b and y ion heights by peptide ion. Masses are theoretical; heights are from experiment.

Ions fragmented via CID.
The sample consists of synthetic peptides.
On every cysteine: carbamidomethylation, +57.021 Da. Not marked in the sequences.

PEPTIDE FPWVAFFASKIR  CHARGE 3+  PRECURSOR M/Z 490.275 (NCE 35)
175.119=286 "y1"
245.128=857 "b2"
252.169=143 "y4^2"
287.687=286 "y5^2"
288.203=428 "y2"
361.221=571 "y6^2"
416.298=428 "y3"
431.208=571 "b3"
434.756=714 "y7^2"
470.274=2713 "y8^2"
503.330=857 "y4"
519.808=2713 "y9^2"
530.276=571 "b4"
574.367=571 "y5"
591.311=143 "b10^2"
601.313=286 "b5"
612.848=10000 "y10^2"
661.374=4142 "y11^2"
721.436=286 "y6"
748.382=571 "b6"
868.504=143 "y7"
895.450=286 "b7"
939.541=143 "y8"

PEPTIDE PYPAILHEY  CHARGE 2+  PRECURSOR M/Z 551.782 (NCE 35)
182.081=200 "y1"
261.123=3201 "b2"
421.724=1500 "y7^2"
429.213=200 "b4"
448.183=700 "y3"
461.245=1899 "b8^2"
503.256=500 "y8^2"
542.297=900 "b5"
561.267=400 "y4"
655.381=500 "b6"
674.351=300 "y5"
745.388=100 "y6"
792.440=300 "b7"
842.441=10000 "y7"
921.483=200 "b8"

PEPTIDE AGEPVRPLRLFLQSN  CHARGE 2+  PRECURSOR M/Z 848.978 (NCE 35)
348.151=100 "y3"
454.230=200 "b5"
488.788=600 "b9^2"
544.317=100 "y9^2"
545.330=200 "b10^2"
608.304=100 "y5"
610.331=2100 "b6"
618.864=400 "b11^2"
622.367=500 "y10^2"
671.901=100 "y11^2"
675.406=900 "b12^2"
720.428=10000 "y12^2"
739.436=1700 "b13^2"
782.952=2900 "b14^2"
784.949=400 "y13^2"
813.460=400 "y14^2"
820.468=800 "b8"
877.489=200 "y7"
976.569=300 "b9"
1087.626=2300 "y9"
1089.653=200 "b10"

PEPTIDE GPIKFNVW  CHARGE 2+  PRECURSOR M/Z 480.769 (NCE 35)
155.081=100 "b2"
205.097=4299 "y1"
268.166=300 "b3"
304.166=500 "y2"
378.724=300 "b7^2"
396.261=200 "b4"
452.258=700 "y7^2"
565.277=300 "y4"
657.372=400 "b6"
693.372=700 "y5"
756.440=10000 "b7"
806.456=300 "y6"

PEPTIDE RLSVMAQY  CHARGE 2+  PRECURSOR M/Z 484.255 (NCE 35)
182.081=4800 "y1"
294.170=200 "b5^2"
310.140=1600 "y2"
329.689=600 "b6^2"
357.224=200 "b3"
381.177=2100 "y3"
393.718=4299 "b7^2"
456.293=5898 "b4"
512.217=2300 "y4"
587.333=3999 "b5"
611.286=200 "y5"
658.370=3201 "b6"
698.318=100 "y6"
786.429=10000 "b7"

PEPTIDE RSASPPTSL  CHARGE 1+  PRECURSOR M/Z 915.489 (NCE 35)
315.178=600 "b3"
402.210=3501 "b4"
417.234=700 "y4"
499.262=200 "b5"
514.287=10000 "y5"
596.315=300 "b6"
601.319=900 "y6"
697.363=1000 "b7"
759.388=400 "y8"
784.395=3301 "b8"

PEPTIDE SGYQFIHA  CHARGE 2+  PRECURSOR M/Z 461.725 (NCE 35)
145.061=400 "b2"
227.114=2300 "y2"
308.124=3701 "b3"
340.198=2500 "y3"
389.698=10000 "y6^2"
417.201=4099 "b7^2"
418.208=2900 "y7^2"
436.183=2800 "b4"
487.266=7300 "y4"
583.251=1200 "b5"
615.325=6499 "y5"
696.335=1000 "b6"
778.388=1400 "y6"
833.394=300 "b7"
835.410=500 "y7"

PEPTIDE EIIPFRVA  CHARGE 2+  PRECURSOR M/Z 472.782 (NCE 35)
243.134=1500 "b2"
295.176=7700 "y5^2"
345.224=400 "y3"
351.719=1100 "y6^2"
356.218=2100 "b3"
408.261=100 "y7^2"
428.258=300 "b7^2"
492.293=300 "y4"
589.346=10000 "y5"
702.430=1100 "y6"

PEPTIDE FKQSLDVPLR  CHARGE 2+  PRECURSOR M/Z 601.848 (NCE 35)
175.119=100 "y1"
276.171=3000 "b2"
385.256=3401 "y3"
404.229=2500 "b3"
464.267=100 "y8^2"
484.324=8701 "y4"
491.261=500 "b4"
528.314=1899 "y9^2"
712.435=1400 "y6"
719.372=3601 "b6"
799.467=6499 "y7"
818.441=1899 "b7"
927.526=10000 "y8"
1028.578=300 "b9"

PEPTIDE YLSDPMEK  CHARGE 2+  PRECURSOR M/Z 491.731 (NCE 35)
276.155=100 "y2"
277.155=2600 "b2"
364.187=300 "b3"
479.214=500 "b4"
504.249=900 "y4"
619.276=400 "y5"
706.308=10000 "y6"
707.307=2600 "b6"
819.392=400 "y7"
836.349=200 "b7"

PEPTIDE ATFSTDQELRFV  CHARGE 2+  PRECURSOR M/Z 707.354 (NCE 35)
265.155=3000 "y2"
320.160=100 "b3"
407.193=300 "b4"
421.256=5498 "y3"
453.738=100 "y7^2"
504.261=300 "y8^2"
508.240=300 "b5"
534.340=2300 "y4"
547.777=200 "y9^2"
575.280=7700 "b10^2"
621.312=4600 "y10^2"
623.267=900 "b6"
648.815=10000 "b11^2"
663.382=2000 "y5"
671.836=900 "y11^2"
751.326=400 "b7"
791.441=1400 "y6"
880.368=1200 "b8"
906.468=1801 "y7"
993.452=2300 "b9"
1007.516=1500 "y8"
1094.548=2100 "y9"
1149.553=9102 "b10"
1241.616=400 "y10"
1296.622=300 "b11"